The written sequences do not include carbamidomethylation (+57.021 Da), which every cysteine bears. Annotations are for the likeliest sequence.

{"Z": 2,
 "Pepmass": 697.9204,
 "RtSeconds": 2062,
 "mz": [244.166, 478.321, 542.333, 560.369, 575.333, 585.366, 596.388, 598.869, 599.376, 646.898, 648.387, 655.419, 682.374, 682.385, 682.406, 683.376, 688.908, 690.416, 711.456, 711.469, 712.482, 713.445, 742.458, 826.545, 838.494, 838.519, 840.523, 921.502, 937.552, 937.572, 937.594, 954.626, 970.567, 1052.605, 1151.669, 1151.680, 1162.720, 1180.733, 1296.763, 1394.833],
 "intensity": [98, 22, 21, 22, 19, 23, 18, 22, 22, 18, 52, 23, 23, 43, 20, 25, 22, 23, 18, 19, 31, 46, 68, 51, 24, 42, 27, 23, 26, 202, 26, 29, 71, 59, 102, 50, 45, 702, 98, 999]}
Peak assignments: 244.17 -> y2, 585.37 -> y5, 713.45 -> y6, 826.55 -> y7, 954.63 -> y8, 542.33 -> y9++, 1180.73 -> y10, 648.39 -> y11++, 682.37 -> b6, 1052.61 -> b9, 1151.67 -> b10, 937.59 -> y8-NH3, 1162.72 -> y10-H2O, 921.50 -> b8-H2O, 688.91 -> p-H2O++, 1394.83 -> p
Peptide call: VDPEKIKELVPK
Estimated confidence: very strong, 99%
Mods: none
Elemental formula: C64H111N15O19
Calculated mass: 1393.8181 Da
Precursor mass error: +5.9 ppm
Cleavages seen: 9 of 11
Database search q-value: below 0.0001
Measured neutral mass: 1393.826 Da

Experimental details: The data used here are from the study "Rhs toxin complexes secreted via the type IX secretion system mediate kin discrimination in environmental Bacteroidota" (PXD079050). The sample was sourced from Chryseobacterium nematophagum. The sample: material: culture supernatant (secreted proteins); time: overnight culture; extract: TCA precipitation. Peptides were generated by digestion with trypsin. Mass spectrometer used: timsTOF HT.